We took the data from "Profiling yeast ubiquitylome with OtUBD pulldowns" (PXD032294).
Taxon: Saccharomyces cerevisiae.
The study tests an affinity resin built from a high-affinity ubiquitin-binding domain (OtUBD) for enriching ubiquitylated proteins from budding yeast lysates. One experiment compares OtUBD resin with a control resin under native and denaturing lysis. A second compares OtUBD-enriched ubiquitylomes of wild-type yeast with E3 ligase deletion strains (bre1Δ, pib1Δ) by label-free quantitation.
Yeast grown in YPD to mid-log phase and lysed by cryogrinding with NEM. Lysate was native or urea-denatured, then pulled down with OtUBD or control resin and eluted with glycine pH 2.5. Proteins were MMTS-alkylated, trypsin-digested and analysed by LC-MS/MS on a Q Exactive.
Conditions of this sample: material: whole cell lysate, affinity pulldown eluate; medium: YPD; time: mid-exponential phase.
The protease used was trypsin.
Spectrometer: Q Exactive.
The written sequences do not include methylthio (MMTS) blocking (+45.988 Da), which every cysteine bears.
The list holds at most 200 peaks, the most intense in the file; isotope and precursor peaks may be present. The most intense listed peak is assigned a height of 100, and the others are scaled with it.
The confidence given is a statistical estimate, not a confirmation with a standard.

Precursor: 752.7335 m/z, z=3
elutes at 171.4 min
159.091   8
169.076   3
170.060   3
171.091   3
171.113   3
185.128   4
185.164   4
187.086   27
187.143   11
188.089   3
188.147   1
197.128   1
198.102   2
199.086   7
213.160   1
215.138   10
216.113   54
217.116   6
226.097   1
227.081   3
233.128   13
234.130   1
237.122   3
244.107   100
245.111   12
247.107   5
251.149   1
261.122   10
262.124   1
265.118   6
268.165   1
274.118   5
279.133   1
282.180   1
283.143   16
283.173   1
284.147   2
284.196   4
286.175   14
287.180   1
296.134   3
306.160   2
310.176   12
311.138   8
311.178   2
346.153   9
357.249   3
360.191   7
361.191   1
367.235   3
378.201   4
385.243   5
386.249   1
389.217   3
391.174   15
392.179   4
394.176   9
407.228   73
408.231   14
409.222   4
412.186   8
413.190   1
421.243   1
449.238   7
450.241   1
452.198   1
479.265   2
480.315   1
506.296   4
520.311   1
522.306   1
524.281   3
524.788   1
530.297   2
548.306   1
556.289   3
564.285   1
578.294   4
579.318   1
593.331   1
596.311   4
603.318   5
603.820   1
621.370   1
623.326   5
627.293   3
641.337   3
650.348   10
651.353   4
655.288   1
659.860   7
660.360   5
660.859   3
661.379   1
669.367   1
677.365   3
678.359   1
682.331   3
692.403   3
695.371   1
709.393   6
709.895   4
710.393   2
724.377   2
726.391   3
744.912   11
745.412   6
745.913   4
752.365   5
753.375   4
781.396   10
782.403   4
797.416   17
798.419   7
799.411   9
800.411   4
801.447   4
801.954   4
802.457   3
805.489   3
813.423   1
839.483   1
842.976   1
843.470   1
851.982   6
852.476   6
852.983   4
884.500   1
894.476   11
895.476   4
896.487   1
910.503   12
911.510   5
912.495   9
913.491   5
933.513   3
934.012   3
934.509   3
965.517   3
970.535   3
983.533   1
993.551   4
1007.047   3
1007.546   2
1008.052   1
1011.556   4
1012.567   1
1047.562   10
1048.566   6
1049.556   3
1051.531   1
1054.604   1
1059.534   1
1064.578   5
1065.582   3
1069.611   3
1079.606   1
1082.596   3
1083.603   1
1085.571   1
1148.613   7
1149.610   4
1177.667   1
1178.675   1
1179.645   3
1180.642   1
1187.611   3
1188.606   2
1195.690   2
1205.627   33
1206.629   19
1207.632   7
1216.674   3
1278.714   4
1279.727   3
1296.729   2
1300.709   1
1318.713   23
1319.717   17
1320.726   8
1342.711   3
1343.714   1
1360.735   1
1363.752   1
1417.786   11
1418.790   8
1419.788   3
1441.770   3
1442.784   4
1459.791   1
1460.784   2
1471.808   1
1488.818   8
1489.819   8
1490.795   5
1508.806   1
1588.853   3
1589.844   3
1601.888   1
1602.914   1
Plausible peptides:
1. GWFYTLAVLGTHLFGSVPYK (prob. 0.98)
Modifications: none
Calculated monoisotopic mass: 2255.1779 Da
Mass error: +0.3 ppm
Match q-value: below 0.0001
Protein: Isoleucine--tRNA ligase, cytoplasmic (ILS1, P09436)
Measured neutral mass: 2255.179 Da
Assignments: {"159.091": "Imm-W", "171.113": "int AV", "185.128": "int LA", "185.164": "int VL-CO", "187.143": "int TL-CO", "188.147": "int TL-CO 13C", "197.128": "int VP", "213.160": "int VL", "215.138": "int TL", "216.113": "a2", "217.116": "a2 13C", "226.097": "b2-H2O", "233.128": "int PY-CO", "234.130": "int PY-CO 13C", "237.122": "int YT-CO", "244.107": "b2", "245.111": "b2 13C", "247.107": "int YT-H2O", "251.149": "int HL", "261.122": "int PY", "262.124": "int PY 13C", "265.118": "int YT", "268.165": "int TLA-H2O", "283.143": "int FY-CO", "284.147": "int FY-CO 13C", "284.196": "int LAV", "286.175": "int TLA", "287.180": "int TLA 13C", "296.134": "int GTH", "310.176": "y2", "311.138": "int FY", "311.178": "y2 13C", "360.191": "int VPY", "361.191": "int VPY 13C", "378.201": "int YTL", "385.243": "int TLAV", "386.249": "int TLAV 13C", "389.217": "y3-H2O", "391.174": "b3", "392.179": "b3 13C", "394.176": "int FYT-H2O", "407.228": "y3", "408.231": "y3 13C", "412.186": "int FYT", "413.190": "int FYT 13C", "449.238": "int YTLA", "450.241": "int YTLA 13C", "506.296": "y4", "524.281": "y9^2+", "593.331": "y5", "603.318": "y11^2+", "603.820": "y11^2+ 13C", "627.293": "a5", "650.348": "y6", "651.353": "y6 13C", "655.288": "b5", "659.860": "y12^2+", "660.360": "y12^2+ 13C", "660.859": "y12^2+ 13C2", "709.393": "y13^2+", "709.895": "y13^2+ 13C", "710.393": "y13^2+ 13C2", "744.912": "y14^2+", "745.412": "y14^2+ 13C", "745.913": "y14^2+ 13C2", "797.416": "y7", "798.419": "y7 13C", "801.447": "y15^2+", "801.954": "y15^2+ 13C", "802.457": "y15^2+ 13C2", "842.976": "y16-H2O^2+", "843.470": "y16-H2O^2+ 13C", "851.982": "y16^2+", "852.476": "y16^2+ 13C", "852.983": "y16^2+ 13C2", "910.503": "y8", "911.510": "y8 13C", "933.513": "y17^2+", "934.012": "y17^2+ 13C", "934.509": "y17^2+ 13C2", "1007.047": "y18^2+", "1007.546": "y18^2+ 13C", "1008.052": "y18^2+ 13C2", "1047.562": "y9", "1048.566": "y9 13C", "1148.613": "y10", "1149.610": "y10 13C", "1187.611": "y11-H2O", "1188.606": "y11-H2O 13C", "1205.627": "y11", "1206.629": "y11 13C", "1207.632": "y11 13C2", "1300.709": "y12-H2O", "1318.713": "y12", "1319.717": "y12 13C", "1320.726": "y12 13C2", "1417.786": "y13", "1418.790": "y13 13C", "1419.788": "y13 13C2", "1441.770": "b13-H2O", "1442.784": "b13-H2O 13C", "1488.818": "y14", "1489.819": "y14 13C", "1601.888": "y15"}